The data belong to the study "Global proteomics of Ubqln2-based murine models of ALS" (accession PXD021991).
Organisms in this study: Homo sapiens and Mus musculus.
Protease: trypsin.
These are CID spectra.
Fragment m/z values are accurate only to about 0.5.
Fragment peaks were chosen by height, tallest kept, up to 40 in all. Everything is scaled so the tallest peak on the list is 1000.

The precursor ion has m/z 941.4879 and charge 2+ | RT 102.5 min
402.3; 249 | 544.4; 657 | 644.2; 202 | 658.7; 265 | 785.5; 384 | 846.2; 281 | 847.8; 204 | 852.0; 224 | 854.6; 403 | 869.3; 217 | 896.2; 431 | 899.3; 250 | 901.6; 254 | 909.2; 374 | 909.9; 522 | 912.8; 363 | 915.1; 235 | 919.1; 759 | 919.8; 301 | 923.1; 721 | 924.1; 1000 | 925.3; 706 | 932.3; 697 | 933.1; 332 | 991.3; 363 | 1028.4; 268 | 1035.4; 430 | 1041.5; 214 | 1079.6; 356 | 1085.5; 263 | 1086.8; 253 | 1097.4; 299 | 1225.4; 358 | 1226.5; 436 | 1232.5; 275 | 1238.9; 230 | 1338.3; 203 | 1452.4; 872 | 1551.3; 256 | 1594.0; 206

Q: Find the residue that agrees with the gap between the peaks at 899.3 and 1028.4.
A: The residue mass of glutamate (E) is 129.0, which matches the gap of 129.1.

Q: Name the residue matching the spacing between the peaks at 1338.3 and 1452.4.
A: Gap of 114.1 observed, consistent with residue mass 114.0 for asparagine (N).

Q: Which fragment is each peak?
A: 402.3 (a2) | 544.4 (b3) | 785.5 (b5) | 854.6 (y7) | 899.3 (b6) | 932.3 (p-18^2) | 1028.4 (b7) | 1085.5 (b8) | 1097.4 (y9) | 1225.4 (y10) | 1232.5 (b9) | 1338.3 (y11) | 1452.4 (y12)

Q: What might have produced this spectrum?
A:
  (+229.16)-TVNLQNEGFTC(+57.02)TIR, 0.99

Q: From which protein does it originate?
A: Teneurin-4 (Tenm4, Q3UHK6, Mus musculus), residues 2045 to 2058.

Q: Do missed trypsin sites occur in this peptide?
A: There are none.

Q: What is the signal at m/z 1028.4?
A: m/z 1028.4 is b7: the first 7 residues (TVNLQNE), charge 1+.